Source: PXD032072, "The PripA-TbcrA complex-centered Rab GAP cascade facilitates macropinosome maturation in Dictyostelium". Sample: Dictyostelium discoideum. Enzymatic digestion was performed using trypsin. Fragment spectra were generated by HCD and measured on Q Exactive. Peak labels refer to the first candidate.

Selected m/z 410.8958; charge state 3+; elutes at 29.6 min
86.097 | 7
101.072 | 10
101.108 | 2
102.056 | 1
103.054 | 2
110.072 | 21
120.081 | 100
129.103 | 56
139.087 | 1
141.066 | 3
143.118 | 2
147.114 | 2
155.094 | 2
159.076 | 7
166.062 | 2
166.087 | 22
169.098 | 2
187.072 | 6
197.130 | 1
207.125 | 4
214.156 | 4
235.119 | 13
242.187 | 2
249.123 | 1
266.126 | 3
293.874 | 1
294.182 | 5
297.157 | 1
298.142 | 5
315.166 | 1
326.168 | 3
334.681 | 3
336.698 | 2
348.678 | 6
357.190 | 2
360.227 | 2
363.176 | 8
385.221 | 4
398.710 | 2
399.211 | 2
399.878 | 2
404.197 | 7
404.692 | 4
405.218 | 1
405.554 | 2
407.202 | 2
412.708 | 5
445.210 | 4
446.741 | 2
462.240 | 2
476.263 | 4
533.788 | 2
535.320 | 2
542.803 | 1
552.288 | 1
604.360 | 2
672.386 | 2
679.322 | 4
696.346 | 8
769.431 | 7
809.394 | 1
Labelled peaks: 166.087 = y1 +F | 294.182 = y2 +K | 535.320 = y4 +QL | 672.386 = y5 +H | 336.698 = y5^2 | 769.431 = y6 +P | 385.221 = y6^2 | 315.166 = b3 +KGE | 462.240 = b4 +F | 696.346 = b6 +PH | 348.678 = b6^2 | 412.708 = b7^2 +Q | 169.098 = b2-NH3 | 297.157 = b3-H2O | 298.142 = b3-NH3 | 445.210 = b4-NH3 | 679.322 = b6-NH3 | 404.197 = b7-NH3^2 | 101.108 = a1 | 405.218 = p-NH3^3 | 159.076 = int(GE-CO) | 187.072 = int(GE) | 207.125 = int(PH-CO) | 235.119 = int(PH) | 242.187 = int(LK) | 266.126 = int(HQ) | 363.176 = int(PHQ) | 476.263 = int(PHQL) | 604.360 = int(PHQLK) | 86.097 = Imm-L/I | 101.072 = Imm-Q | 102.056 = Imm-E | 110.072 = Imm-H | 120.081 = Imm-F
Peptide call: KGEFPHQLKF
Estimated probability: 0.99
Mods: none | Monoisotopic mass: 1229.6557 Da | Mass error: +8.0 ppm | Cleavages seen: 7 of 9 | From protein: Large ribosomal subunit protein eL6 (rpl6, Q54D63) | Protein positions: 227-236